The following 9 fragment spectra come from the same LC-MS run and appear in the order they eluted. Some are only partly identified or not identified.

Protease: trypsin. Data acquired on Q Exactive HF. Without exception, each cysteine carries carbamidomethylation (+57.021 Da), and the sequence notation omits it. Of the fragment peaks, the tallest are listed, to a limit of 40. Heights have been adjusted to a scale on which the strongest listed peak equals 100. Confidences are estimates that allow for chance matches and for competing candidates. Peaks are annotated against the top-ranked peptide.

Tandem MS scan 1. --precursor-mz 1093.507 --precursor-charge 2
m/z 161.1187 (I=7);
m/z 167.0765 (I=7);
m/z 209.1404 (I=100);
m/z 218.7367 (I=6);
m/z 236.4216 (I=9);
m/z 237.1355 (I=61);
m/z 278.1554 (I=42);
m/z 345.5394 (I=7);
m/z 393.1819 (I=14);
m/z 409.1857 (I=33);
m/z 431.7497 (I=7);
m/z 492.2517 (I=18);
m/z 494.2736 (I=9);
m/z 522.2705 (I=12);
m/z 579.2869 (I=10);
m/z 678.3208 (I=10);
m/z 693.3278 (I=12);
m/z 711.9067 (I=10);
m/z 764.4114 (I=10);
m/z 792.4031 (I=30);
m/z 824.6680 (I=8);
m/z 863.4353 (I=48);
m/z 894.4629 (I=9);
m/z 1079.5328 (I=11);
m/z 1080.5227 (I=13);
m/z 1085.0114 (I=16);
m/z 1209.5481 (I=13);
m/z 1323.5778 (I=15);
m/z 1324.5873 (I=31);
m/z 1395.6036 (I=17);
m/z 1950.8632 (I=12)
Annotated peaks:
278.1554  y2 +MK
393.1819  y3 +D
492.2517  y4 +V
678.3208  y6 +AD
863.4353  y8 +GK
237.1355  b2 +HV
409.1857  b4 +GD
522.2705  b5 +L
579.2869  b6 +G
693.3278  b7 +N
792.4031  b8 +V
1079.5328  b11 +TAD
1323.5778  b13 +EN(deam)
209.1404  a2
494.2736  a5
764.4114  a8
1085.0114  precursor-NH3^2
First choice: HVGDLGNVTADEN(deam)GKADVDMK
Estimated confidence: 0.90

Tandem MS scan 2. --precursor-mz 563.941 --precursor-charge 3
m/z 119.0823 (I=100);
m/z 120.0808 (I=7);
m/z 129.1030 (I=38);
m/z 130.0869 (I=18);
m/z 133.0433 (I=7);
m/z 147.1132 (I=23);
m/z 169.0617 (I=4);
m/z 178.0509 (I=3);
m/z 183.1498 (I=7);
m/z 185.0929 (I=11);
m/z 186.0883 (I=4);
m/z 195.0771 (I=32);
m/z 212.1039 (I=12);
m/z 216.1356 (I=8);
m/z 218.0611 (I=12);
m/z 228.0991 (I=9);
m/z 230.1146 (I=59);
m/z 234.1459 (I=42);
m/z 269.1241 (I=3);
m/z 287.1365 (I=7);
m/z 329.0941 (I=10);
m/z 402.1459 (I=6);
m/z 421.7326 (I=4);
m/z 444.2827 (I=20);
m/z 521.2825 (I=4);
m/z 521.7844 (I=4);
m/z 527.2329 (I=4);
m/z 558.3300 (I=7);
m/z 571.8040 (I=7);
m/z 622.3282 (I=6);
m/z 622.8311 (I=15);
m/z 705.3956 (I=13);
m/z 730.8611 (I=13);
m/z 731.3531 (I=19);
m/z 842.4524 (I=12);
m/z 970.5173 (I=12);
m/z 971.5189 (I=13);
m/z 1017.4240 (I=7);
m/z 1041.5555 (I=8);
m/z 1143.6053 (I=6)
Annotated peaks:
147.1132  y1 +K
234.1459  y2 +S
444.2827  y4 +PL
558.3300  y5 +N
705.3956  y6 +F
842.4524  y7 +H
421.7326  y7^2
970.5173  y9 +GA
1041.5555  y10 +A
521.2825  y10^2
571.8040  y11^2 +T
622.3282  y12^2 +T
730.8611  y14^2 +GC
230.1146  b2 +TQ
287.1365  b3 +G
129.1030  y1-H2O
130.0869  y1-NH3
216.1356  y2-H2O
212.1039  b2-H2O
269.1241  b3-H2O
186.0883  internal QG
218.0611  internal GC
120.0808  immonium F
133.0433  immonium C(cam)
521.7844  y10^2 13C
971.5189  y9 13C
First choice: TQGCTTAGAHFNPLSK
Estimated confidence: 0.99

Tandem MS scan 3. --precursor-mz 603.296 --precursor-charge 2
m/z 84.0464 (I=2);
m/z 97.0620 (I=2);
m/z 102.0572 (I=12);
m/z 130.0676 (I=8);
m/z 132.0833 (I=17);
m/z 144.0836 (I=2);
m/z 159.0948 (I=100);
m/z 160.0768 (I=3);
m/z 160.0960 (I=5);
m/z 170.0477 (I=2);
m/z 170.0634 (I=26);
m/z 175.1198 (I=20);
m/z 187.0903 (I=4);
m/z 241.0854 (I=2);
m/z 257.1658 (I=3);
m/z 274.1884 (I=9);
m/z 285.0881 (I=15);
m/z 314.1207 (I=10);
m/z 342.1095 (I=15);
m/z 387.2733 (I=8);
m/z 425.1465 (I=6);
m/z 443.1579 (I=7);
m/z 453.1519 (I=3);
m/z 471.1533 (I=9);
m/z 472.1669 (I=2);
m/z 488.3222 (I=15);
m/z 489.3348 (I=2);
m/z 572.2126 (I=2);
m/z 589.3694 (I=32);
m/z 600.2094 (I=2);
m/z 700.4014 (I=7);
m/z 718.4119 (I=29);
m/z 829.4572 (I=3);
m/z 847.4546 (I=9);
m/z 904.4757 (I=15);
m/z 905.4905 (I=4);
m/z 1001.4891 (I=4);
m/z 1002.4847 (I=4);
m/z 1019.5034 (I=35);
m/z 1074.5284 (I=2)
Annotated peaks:
175.1198  y1 +R
274.1884  y2 +V
387.2733  y3 +L
488.3222  y4 +T
589.3694  y5 +T
718.4119  y6 +E
847.4546  y7 +Q(deam)
904.4757  y8 +G
1019.5034  y9 +N(deam)
700.4014  y6-H2O
1001.4891  y9-H2O
1002.4847  y9-NH3
285.0881  b2-NH3
342.1095  b3-NH3
471.1533  b4-NH3
159.0948  a1
160.0960  a1 13C
First choice: WN(deam)GQ(deam)ETTLVR
Estimated confidence: 0.99

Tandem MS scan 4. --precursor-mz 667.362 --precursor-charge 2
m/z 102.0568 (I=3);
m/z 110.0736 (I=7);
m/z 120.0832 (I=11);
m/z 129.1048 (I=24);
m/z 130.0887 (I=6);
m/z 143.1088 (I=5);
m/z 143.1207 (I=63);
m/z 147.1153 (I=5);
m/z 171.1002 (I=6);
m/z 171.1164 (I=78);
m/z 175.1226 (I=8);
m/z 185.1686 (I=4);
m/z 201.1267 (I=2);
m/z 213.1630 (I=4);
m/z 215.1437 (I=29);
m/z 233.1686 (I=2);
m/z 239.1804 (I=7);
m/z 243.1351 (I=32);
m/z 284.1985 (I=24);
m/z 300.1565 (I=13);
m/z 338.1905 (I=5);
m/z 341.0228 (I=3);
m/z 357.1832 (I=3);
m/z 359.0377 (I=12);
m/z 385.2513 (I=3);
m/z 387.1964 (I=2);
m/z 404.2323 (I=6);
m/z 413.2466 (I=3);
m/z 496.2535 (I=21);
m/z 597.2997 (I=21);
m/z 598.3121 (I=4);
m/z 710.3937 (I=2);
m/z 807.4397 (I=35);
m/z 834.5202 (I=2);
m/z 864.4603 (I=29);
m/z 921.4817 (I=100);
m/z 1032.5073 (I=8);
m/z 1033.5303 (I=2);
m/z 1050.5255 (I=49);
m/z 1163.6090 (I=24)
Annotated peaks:
496.2535  y4
597.2997  y5 +T
807.4397  y7 +PL
864.4603  y8 +G
921.4817  y9 +G
1050.5255  y10 +Q(deam)
1163.6090  y11 +L
284.1985  b3 +AVL
1032.5073  y10-H2O
143.1207  a2
243.1351  internal LQ(deam)
300.1565  internal LQ(deam)G
First choice: AVLQ(deam)GGPLTGTYR
Estimated confidence: 0.99

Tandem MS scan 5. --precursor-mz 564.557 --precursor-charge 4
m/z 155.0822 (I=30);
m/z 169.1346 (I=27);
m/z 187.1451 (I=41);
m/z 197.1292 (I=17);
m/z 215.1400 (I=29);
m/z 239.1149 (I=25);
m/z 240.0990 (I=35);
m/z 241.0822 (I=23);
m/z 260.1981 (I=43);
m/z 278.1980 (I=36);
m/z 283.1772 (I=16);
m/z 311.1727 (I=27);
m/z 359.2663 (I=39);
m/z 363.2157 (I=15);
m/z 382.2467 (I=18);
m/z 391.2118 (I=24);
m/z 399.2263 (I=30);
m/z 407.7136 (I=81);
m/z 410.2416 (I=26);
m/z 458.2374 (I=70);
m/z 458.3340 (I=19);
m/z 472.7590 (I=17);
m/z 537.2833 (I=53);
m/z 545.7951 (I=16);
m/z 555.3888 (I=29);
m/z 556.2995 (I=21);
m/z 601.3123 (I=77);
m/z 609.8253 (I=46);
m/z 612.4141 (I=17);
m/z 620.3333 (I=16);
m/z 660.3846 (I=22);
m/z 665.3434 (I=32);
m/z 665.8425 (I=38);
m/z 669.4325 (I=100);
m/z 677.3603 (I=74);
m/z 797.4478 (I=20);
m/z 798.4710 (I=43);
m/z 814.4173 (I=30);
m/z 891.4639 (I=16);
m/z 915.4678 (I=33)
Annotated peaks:
260.1981  y2 +LK
359.2663  y3 +V
458.3340  y4 +V
555.3888  y5 +P
278.1980  y5^2
612.4141  y6 +G
669.4325  y7 +G
798.4710  y8 +E
155.0822  b2 +GP
391.2118  b4 +VH
660.3846  b7 +GVI
797.4478  b8 +H
399.2263  b8^2
472.7590  b9^2 +F
537.2833  b10^2 +E
601.3123  b11^2 +Q
665.3434  b12^2 +Q
363.2157  a4
169.1346  internal PV-CO
197.1292  internal PV
311.1727  internal GGPV
665.8425  b12^2 13C
First choice: GPVHGVIHFEQQQEGGPVVLK
Estimated confidence: 0.99

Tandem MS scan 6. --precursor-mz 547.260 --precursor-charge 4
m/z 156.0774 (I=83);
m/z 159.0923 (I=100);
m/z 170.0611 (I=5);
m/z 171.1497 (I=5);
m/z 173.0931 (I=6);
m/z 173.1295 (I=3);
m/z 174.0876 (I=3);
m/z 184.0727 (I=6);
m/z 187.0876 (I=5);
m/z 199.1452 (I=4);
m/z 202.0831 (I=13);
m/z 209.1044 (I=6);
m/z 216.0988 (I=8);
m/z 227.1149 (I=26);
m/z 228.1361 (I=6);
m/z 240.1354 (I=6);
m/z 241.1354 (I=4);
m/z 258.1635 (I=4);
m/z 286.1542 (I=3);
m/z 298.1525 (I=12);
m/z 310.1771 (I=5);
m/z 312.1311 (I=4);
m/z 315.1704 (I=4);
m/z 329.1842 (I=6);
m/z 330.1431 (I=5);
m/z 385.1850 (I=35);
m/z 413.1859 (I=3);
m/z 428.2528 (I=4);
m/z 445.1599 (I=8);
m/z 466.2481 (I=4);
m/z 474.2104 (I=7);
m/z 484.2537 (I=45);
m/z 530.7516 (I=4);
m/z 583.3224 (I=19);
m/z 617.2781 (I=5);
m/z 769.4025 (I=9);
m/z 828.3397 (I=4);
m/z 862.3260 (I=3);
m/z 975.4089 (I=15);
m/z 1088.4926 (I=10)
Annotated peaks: none
First choice: not identified

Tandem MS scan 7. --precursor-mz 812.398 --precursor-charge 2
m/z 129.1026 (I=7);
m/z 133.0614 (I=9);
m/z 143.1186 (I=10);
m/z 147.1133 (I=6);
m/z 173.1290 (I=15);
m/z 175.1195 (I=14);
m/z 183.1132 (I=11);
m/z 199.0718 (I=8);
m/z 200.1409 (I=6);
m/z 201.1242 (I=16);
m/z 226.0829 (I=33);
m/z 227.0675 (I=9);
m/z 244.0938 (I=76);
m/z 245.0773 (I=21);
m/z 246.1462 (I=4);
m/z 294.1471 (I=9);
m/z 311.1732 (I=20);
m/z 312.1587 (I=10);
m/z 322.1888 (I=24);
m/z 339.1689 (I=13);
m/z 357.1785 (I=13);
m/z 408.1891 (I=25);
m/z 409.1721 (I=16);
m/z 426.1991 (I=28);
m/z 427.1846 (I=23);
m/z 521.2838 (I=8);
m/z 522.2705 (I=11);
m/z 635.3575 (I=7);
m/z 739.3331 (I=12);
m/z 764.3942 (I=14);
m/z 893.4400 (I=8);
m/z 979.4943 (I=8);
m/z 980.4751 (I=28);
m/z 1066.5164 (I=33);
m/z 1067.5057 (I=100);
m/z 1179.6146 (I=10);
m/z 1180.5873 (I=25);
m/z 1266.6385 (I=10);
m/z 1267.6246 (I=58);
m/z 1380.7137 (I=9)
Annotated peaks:
175.1195  y1 +R
322.1888  y2 +F
522.2705  y4 +AQ(deam)
635.3575  y5 +L
764.3942  y6 +Q(deam)
893.4400  y7 +E
980.4751  y8 +S
1067.5057  y9 +S
1180.5873  y10 +I
1267.6246  y11 +S
1380.7137  y12 +I
244.0938  b2 +EN
357.1785  b3 +I
226.0829  b2-H2O
227.0675  b2-NH3
339.1689  b3-H2O
426.1991  b4-H2O
427.1846  b4-NH3
173.1290  internal IS-CO
183.1132  internal IS-H2O
201.1242  internal IS
First choice: ENISISSEQ(deam)LAQ(deam)FR
Estimated confidence: 0.99

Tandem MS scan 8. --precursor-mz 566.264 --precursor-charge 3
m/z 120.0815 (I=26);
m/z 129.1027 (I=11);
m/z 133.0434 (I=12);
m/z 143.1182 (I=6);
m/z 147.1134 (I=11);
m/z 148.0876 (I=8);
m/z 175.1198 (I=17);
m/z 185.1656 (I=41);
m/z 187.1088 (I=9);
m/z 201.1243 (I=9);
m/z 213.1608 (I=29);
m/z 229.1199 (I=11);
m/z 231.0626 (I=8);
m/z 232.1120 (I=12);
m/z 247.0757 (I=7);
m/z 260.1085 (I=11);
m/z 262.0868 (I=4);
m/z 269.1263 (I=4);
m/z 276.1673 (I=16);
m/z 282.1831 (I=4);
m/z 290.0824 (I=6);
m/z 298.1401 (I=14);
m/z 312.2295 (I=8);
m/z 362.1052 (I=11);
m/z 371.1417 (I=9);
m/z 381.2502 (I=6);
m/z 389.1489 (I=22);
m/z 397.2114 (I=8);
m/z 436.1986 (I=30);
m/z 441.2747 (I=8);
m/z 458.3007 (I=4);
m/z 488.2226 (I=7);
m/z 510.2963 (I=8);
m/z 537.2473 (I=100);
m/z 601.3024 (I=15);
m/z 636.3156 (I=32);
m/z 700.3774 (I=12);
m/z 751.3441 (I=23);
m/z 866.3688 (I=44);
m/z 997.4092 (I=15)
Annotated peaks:
175.1198  y1 +R
276.1673  y2 +T
436.1986  y3 +C
537.2473  y4 +T
269.1263  y4^2
636.3156  y5 +V
751.3441  y6 +N(deam)
866.3688  y7 +N(deam)
997.4092  y8 +M
213.1608  b2 +LV
312.2295  b3 +V
441.2747  b4 +E
601.3024  b5 +C
700.3774  b6 +V
185.1656  a2
201.1243  internal VT
229.1199  internal VE
231.0626  internal N(deam)N(deam)
232.1120  internal CV-CO
247.0757  internal MN(deam)
260.1085  internal CV
262.0868  internal TC
290.0824  internal EC
362.1052  internal MN(deam)N(deam)
371.1417  internal VEC-H2O
389.1489  internal VEC
488.2226  internal VVEC
133.0434  immonium C(cam)
First choice: LVVECVMN(deam)N(deam)VTCTR
Estimated confidence: 0.99

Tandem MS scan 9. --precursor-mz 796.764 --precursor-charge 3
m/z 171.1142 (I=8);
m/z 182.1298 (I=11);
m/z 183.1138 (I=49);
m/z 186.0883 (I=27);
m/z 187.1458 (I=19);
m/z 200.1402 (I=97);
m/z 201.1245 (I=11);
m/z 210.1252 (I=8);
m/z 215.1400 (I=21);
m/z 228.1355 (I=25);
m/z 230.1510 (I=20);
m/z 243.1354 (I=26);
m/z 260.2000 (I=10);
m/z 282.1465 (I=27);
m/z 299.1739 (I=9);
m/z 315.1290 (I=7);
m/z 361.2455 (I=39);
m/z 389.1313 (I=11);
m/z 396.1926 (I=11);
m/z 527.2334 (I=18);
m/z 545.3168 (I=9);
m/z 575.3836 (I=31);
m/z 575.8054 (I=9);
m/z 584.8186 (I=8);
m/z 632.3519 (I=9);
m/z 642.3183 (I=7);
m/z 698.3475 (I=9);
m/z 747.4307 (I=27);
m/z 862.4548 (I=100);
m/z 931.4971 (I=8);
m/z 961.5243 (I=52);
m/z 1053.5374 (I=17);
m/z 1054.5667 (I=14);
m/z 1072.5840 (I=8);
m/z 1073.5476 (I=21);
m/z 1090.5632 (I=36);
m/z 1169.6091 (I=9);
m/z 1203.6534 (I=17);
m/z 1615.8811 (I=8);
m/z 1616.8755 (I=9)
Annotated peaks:
260.2000  y2 +IK
361.2455  y3 +T
575.3836  y5 +TI
747.4307  y7 +GD
862.4548  y8 +N(deam)
961.5243  y9 +V
1090.5632  y10 +E
1203.6534  y11 +I
1615.8811  y15
228.1355  b2 +QV
299.1739  b3 +A
1073.5476  y10-NH3
1072.5840  y20-NH3^2
210.1252  b2-H2O
282.1465  b3-NH3
396.1926  b4-NH3
527.2334  b5-NH3
584.8186  b11-NH3^2
200.1402  a2
171.1142  internal VA
186.0883  internal AN
187.1458  internal TI-CO
215.1400  internal TI
230.1510  internal TK
243.1354  internal IE
389.1313  internal N(deam)GDT
1616.8755  y15 13C
First choice: QVANMTKPTTIIEVN(deam)GDTITIK
Estimated confidence: 0.99